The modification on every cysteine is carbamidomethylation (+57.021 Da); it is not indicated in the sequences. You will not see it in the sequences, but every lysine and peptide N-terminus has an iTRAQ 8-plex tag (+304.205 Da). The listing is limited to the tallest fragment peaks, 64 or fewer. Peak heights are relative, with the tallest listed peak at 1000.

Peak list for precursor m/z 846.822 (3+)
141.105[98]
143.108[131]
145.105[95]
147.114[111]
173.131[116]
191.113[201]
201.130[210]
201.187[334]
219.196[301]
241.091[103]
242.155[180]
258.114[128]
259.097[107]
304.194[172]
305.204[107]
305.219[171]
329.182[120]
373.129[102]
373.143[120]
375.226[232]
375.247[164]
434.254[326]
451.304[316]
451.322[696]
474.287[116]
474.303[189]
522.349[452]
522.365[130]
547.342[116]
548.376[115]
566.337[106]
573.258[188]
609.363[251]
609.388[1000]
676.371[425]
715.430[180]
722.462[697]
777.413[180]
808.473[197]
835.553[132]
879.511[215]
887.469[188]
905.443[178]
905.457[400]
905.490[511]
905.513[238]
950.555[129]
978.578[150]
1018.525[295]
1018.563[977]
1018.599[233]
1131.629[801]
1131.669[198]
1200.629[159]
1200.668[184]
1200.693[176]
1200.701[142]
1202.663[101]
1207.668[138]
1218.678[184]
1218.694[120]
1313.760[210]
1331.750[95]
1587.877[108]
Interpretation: ELETQLISLQEDLISAK
P(correct): 99%
Modifications: only the fixed ones
Share of listed intensity explained: 44%
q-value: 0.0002
Precursor neutral mass: 2537.444 Da
Assignments:
y3: 609.388
b6: 1018.563
y4: 722.462
y1: 451.322
b5: 905.490
y2: 522.349
b3: 676.371
b1: 434.254
b9-H2O: 1313.760
b7: 1131.669
y12-H2O++: 808.473
b5-H2O: 887.469
b8-H2O: 1200.668
y8: 1207.668
y5: 835.553
SLQ internal: 329.182
b8: 1218.694
b2: 547.342
b9: 1331.750

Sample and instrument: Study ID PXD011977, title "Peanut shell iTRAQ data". The sample was sourced from Arachis hypogaea. Experimental condition: run type: fraction series; material: shell; extract: high-pH reversed-phase peptide fraction; itraq channels: mixed treatment conditions. The digestion used trypsin. Instrument: TripleTOF 5600.